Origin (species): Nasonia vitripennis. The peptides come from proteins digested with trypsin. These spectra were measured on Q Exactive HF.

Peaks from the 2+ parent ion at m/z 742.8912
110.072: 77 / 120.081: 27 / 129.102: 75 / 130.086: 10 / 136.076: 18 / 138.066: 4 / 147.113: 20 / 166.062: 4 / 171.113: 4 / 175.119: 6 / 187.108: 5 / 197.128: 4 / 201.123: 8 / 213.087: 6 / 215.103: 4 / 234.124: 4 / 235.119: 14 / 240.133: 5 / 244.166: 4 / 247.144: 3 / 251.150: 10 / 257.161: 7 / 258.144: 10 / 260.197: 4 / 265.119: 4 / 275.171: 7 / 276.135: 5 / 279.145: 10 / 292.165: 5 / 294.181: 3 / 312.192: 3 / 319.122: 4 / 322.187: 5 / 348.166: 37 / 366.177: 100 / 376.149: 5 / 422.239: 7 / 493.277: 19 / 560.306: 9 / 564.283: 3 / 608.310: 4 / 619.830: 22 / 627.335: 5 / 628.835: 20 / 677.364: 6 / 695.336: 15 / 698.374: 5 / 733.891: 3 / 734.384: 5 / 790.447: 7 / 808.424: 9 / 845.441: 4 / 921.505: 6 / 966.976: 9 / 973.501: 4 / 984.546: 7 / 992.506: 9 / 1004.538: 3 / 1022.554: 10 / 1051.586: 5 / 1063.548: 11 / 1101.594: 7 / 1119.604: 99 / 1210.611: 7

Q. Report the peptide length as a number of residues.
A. The peptide has 13 residues.

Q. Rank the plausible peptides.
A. DIHPTLISDAFQK
Match confidence: 99%

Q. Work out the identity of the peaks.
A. 366.18 = b3+, 1119.60 = y10+, 110.07 = imm(H), 129.10 = y1-H2O+, 120.08 = imm(F), 619.83 = y11-H2O++, 628.84 = y11++, 147.11 = y1+, 493.28 = y4+, 695.34 = y6+, 235.12 = HP internal, 1063.55 = b10+, 258.14 = y2-NH3+, 1022.55 = y9+, 130.09 = y1-NH3+, 251.15 = IH internal, 808.42 = y7+, 560.31 = y10++, 992.51 = b9+, 201.12 = a2+, 275.17 = y2+, 257.16 = y2-H2O+, 1210.61 = b11+, 422.24 = y3+, 1101.59 = y10-H2O+, 790.45 = b7+, 677.36 = b6+, 921.51 = y8+, 276.14 = FQ internal, 734.38 = prec-NH3++, 627.34 = PTLISD internal, 608.31 = y5+, 312.19 = PTL internal, 564.28 = b5+, 1004.54 = y9-H2O+, 733.89 = prec-H2O++, 294.18 = PTL-H2O internal